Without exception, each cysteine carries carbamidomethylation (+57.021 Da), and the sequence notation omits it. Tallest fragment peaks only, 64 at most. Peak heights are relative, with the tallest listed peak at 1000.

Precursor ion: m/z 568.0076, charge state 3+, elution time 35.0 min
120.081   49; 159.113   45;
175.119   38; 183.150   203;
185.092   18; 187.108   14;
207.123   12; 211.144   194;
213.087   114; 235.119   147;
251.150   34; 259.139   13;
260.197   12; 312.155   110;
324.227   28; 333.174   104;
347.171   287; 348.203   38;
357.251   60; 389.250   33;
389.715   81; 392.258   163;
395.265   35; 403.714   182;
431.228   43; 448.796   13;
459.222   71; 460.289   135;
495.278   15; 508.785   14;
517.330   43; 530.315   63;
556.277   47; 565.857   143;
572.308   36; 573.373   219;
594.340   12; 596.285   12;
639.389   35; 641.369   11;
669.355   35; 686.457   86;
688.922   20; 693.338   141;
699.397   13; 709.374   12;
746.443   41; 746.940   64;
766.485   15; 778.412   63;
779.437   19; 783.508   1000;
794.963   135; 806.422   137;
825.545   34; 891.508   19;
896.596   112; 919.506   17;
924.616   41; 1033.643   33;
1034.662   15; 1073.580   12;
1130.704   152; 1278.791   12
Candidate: IPDVFPHLPLIAITR [near certain]
Modifications: none
Elemental formula: C82H132N20O19
Error: +1.9 ppm
Cleavages seen: 13 of 14
Source protein: Lon protease homolog, mitochondrial (LONP1, P36776)
Residues: 117-131
Taxon: Homo sapiens
Measured neutral mass: 1701.001 Da
Fragment matches:
120.081   49 "imm. F"; 159.113   45 "?";
175.119   38 "y1"; 183.150   203 "a2";
185.092   18 "internal PD-28"; 187.108   14 "?";
207.123   12 "internal PH-28"; 211.144   194 "b2";
213.087   114 "internal PD"; 235.119   147 "internal PH";
251.150   34 "internal HL"; 259.139   13 "y2-17";
260.197   12 "?"; 312.155   110 "internal PDV";
324.227   28 "internal LPL"; 333.174   104 "?";
347.171   287 "?"; 348.203   38 "internal PHL";
357.251   60 "?"; 389.250   33 "y3";
389.715   81 "?"; 392.258   163 "y7^2+";
395.265   35 "internal PLIA"; 403.714   182 "b7^2+";
431.228   43 "?"; 448.796   13 "y8^2+";
459.222   71 "internal PDVF"; 460.289   135 "y4";
495.278   15 "?"; 508.785   14 "b9^2+";
517.330   43 "y9^2+"; 530.315   63 "y14^3+";
556.277   47 "internal PDVFP"; 565.857   143 "y10^2+";
572.308   36 "b5"; 573.373   219 "y5";
594.340   12 "?"; 596.285   12 "?";
639.389   35 "y11^2+"; 641.369   11 "a6";
669.355   35 "b6"; 686.457   86 "y6";
688.922   20 "y12^2+"; 693.338   141 "internal PDVFPH";
699.397   13 "?"; 709.374   12 "?";
746.443   41 "y13^2+"; 746.940   64 "y13^2+ isotope";
766.485   15 "y7-17"; 778.412   63 "?";
779.437   19 "?"; 783.508   1000 "y7";
794.963   135 "y14^2+"; 806.422   137 "b7";
825.545   34 "?"; 891.508   19 "a8";
896.596   112 "y8"; 919.506   17 "b8";
924.616   41 "?"; 1033.643   33 "y9";
1034.662   15 "?"; 1073.580   12 "?";
1130.704   152 "y10"; 1278.791   12 "?"

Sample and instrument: Sample origin: Homo sapiens. Sample details: run type: fraction series; strain: Hep3B; material: cells; health: hepatocellular carcinoma; method: Q Exactive, data-dependent LC-MS/MS; fraction: fraction 21. Tandem mass spectra were obtained by HCD.